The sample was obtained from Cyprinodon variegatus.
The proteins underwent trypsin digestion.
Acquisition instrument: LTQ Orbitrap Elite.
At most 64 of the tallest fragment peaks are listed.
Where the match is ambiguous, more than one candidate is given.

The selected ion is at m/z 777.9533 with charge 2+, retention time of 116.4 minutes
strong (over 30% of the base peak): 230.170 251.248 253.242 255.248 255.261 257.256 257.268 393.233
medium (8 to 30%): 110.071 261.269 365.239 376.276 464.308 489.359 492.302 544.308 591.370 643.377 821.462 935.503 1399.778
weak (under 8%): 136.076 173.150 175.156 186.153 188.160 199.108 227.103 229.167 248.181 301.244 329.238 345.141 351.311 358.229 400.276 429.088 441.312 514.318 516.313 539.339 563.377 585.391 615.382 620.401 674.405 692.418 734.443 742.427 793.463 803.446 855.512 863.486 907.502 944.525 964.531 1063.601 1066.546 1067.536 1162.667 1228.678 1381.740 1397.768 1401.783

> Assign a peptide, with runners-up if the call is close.
- (+229.16)-YVVTENMLK(+229.16) 99%

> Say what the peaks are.
376.276 -> y1, 489.359 -> y2, 620.401 -> y3, 734.443 -> y4, 863.486 -> y5, 964.531 -> y6, 1063.601 -> y7, 1162.667 -> y8, 393.233 -> b1, 492.302 -> b2, 591.370 -> b3, 692.418 -> b4, 821.462 -> b5, 935.503 -> b6, 1066.546 -> b7, 674.405 -> b4-H2O, 803.446 -> b5-H2O, 365.239 -> a1, 464.308 -> a2, 563.377 -> a3, 793.463 -> a5, 345.141 -> int(TEN), 136.076 -> immonium Y, 230.170 -> cleaved tag

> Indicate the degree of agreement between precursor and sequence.
The expected m/z is 777.9519, making the error +1.8 ppm.

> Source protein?
Biliverdin reductase B (A0A3Q2E5V0), residues 165 to 173.